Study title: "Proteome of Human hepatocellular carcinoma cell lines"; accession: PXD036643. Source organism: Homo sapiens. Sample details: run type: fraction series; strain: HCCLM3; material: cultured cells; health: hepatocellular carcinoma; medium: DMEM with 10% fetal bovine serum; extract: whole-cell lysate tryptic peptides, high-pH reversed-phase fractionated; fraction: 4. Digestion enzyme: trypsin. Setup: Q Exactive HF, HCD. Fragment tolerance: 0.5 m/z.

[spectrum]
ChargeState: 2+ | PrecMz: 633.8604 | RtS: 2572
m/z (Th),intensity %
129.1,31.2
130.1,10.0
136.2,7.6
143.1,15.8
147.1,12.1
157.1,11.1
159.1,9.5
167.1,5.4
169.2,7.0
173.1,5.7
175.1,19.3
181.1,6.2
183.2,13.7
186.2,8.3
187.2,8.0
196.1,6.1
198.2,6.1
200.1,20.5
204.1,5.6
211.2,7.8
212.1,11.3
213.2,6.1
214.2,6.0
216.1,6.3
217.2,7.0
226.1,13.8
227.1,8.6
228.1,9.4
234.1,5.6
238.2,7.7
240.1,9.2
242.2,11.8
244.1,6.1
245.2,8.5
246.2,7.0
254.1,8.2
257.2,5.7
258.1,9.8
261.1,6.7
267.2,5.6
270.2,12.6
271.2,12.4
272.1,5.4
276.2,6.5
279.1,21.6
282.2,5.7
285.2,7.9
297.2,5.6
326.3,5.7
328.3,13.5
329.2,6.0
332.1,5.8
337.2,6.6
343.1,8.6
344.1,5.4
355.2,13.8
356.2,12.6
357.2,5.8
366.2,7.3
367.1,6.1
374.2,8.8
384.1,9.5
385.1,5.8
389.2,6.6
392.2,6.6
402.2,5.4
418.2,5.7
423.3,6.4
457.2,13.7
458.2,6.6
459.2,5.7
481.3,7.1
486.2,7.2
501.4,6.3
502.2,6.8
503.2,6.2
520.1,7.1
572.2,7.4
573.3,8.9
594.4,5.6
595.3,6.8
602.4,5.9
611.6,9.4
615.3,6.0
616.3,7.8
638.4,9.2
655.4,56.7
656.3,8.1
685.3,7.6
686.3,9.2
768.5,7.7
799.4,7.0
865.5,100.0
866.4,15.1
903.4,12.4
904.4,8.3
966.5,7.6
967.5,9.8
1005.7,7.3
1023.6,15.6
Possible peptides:
#1 GSVGTPLPGVQVR (0.99)
Modifications: none; Monoisotopic mass: 1265.7092 Da; Bonds covered: 7 of 12; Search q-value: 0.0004; From protein: Malonate--CoA ligase ACSF3, mitochondrial (ACSF3, Q4G176); Protein positions: 376-388; Organism: Homo sapiens; Termini: one end was not made by the enzyme; Residues whose order the peaks leave open: G1-V3, P8-G9, V10-V12
Marked peaks: [(175.1, "y1"), (501.4, "y4"), (655.4, "y6"), (328.3, "y6++"), (768.5, "y7"), (865.5, "y8"), (966.5, "y9"), (1023.6, "y10"), (244.1, "b3"), (157.1, "y1-H2O"), (257.2, "y2-NH3"), (638.4, "y6-NH3"), (226.1, "b3-H2O"), (384.1, "b5-H2O"), (481.3, "b6-H2O"), (594.4, "b7-H2O"), (216.1, "a3"), (374.2, "a5"), (656.3, "y6 isotope"), (866.4, "y8 isotope")]